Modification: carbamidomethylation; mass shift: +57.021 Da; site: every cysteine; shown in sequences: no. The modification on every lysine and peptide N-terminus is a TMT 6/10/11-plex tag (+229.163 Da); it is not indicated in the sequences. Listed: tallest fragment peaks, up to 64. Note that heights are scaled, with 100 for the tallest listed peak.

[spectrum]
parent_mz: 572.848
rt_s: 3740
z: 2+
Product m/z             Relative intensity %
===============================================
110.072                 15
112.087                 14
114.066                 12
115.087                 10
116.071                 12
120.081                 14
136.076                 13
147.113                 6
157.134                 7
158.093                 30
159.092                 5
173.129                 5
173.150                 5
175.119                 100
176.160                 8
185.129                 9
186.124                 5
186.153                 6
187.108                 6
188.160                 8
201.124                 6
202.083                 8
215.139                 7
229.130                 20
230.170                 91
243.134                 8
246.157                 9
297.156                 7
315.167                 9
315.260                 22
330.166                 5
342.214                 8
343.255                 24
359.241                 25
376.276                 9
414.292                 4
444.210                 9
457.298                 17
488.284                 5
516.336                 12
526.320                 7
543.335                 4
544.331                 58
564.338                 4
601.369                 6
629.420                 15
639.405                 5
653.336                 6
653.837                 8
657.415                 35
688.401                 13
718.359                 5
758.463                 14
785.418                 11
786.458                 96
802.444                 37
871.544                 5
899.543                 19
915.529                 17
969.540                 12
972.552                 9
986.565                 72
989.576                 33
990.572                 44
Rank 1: INSIELAR - secure, 99%
Chemical formula: C47[13C]4H90N13[15N]O15
Monoisotopic mass: 1143.6815 Da
Intensity explained: 69%
Bonds covered: 7 of 7
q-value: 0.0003
From protein: Large ribosomal subunit protein bL21m (mRpL21, Q9VVX4)
Protein positions: 178-185
Species: Drosophila melanogaster
Precursor neutral mass: 1143.681 Da
Order not fixed by the main ion series: none
Interpreted peaks: 112.087 [imm R-NH3], 157.134 [internal-LA-CO], 158.093 [y1-NH3], 173.129 [internal-SI-CO], 175.119 [y1], 185.129 [internal-LA], 201.124 [internal-SI], 202.083 [internal-NS], 215.139 [internal-IE-CO], 229.130 [y2-NH3], 230.170 [cleaved tag], 243.134 [internal-IE], 246.157 [y2], 297.156 [internal-NSI-H2O], 315.167 [internal-NSI], 315.260 [a1], 330.166 [internal-SIE], 342.214 [y3-NH3], 343.255 [b1], 359.241 [y3], 444.210 [internal-NSIE], 457.298 [b2], 488.284 [y4], 516.336 [a3], 526.320 [b3-H2O], 544.331 [b3], 564.338 [parent-NH3^2], 601.369 [y5], 629.420 [a4], 639.405 [b4-H2O], 657.415 [b4], 688.401 [y6], 758.463 [a5], 785.418 [y7-NH3], 786.458 [b5], 802.444 [y7], 871.544 [a6], 899.543 [b6]

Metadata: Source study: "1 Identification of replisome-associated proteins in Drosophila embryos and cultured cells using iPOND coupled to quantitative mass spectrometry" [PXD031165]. The origin of the sample is Drosophila melanogaster. The sample: extract: iPOND streptavidin pull-down of EdU-labelled nascent chromatin; multiplexed conditions: EdU pulse and thymidine chase replicates. The proteins had been digested by trypsin. Peptides were fragmented with HCD.